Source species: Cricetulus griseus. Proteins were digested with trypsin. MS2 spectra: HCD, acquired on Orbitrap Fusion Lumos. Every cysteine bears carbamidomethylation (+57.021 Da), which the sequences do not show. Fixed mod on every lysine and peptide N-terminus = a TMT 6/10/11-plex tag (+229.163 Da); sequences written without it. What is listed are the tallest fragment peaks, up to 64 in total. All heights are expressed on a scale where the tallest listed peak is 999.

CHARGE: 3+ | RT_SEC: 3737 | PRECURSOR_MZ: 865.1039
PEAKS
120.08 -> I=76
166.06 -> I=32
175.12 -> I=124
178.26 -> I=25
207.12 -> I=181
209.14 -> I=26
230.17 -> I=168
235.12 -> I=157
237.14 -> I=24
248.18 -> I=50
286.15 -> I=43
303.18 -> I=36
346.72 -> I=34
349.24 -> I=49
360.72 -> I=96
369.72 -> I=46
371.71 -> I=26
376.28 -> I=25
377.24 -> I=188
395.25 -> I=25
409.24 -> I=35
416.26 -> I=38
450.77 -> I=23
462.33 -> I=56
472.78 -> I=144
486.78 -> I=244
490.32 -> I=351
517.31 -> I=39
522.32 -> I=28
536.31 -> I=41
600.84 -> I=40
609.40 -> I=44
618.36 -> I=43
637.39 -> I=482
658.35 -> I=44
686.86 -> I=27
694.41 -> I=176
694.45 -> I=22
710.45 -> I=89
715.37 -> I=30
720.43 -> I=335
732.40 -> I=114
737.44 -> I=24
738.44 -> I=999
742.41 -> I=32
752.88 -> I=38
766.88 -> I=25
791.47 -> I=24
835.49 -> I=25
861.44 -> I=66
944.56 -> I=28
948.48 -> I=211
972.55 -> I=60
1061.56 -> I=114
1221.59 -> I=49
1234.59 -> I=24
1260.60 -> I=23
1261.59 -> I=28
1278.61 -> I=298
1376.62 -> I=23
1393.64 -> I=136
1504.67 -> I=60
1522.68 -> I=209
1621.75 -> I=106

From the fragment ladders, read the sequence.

The precursor has m/z 865.1039 and charge 3+, which gives a neutral mass of 2592.290 Da.

y ladder, read from the C-terminal end, beginning with water plus a proton (19.018):
y1 175.12: +156.10 = R
y2 303.18: +128.06 = Q
y3 416.26: +113.08 = L/I
y4 517.31: +101.05 = T
y5 618.36: +101.05 = T
y6 732.40: +114.04 = N
y7 861.44: +129.04 = E
y8 948.48: +87.04 = S
y9 1061.56: +113.08 = L/I
y10 1221.59: +160.03 = C(+57.02)
y11 1278.61: +57.02 = G
y12 1393.64: +115.03 = D
y13 1522.68: +129.04 = E
y14 1621.75: +99.07 = V
Difference between MH+ and the last y ion: 971.55 = a gap of unknown composition

b series read N-terminus first; origin at a proton (1.007):
b1 377.24: +376.23 = F with the terminal +229.16
b2 490.32: +113.08 = L/I
b3 637.39: +147.07 = F
b4 738.44: +101.05 = T
b5 835.49: +97.05 = P
b6 972.55: +137.06 = H

The sequence assigned to this spectrum is FIFTPHVEDGCLSENTTLQR, and its computed mass is 2592.285 Da. Telling L from I takes more than these masses.

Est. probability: 99%
Matched peaks:
m/z 738.44: b4+
m/z 637.39: b3+
m/z 490.32: b2+
m/z 720.43: b4-H2O+
m/z 1278.61: y11+
m/z 486.78: b6++
m/z 948.48: y8+
m/z 1522.68: y13+
m/z 377.24: b1+
m/z 207.12: int(PH-CO)
m/z 230.17: whole tag
m/z 235.12: int(PH)
m/z 1393.64: y12+
m/z 175.12: y1+
m/z 1061.56: y9+
m/z 732.40: y6+
m/z 1621.75: y14+
m/z 710.45: a4+
m/z 120.08: immonium F
m/z 861.44: y7+
m/z 972.55: b6+
m/z 1504.67: y13-H2O+
m/z 462.33: a2+
m/z 349.24: a1+
m/z 1221.59: y10+
m/z 609.40: a3+
m/z 658.35: b9++
m/z 286.15: y2-NH3+
m/z 618.36: y5+
m/z 536.31: b7++
m/z 600.84: b8++
m/z 517.31: y4+
m/z 416.26: y3+
m/z 303.18: y2+
m/z 715.37: y6-NH3+
m/z 944.56: a6+
m/z 1261.59: y11-NH3+
m/z 686.86: b10++
m/z 209.14: int(HV-CO)
m/z 835.49: b5+
m/z 766.88: b11++
m/z 237.14: int(HV)
m/z 1376.62: y12-NH3+
m/z 1260.60: y11-H2O+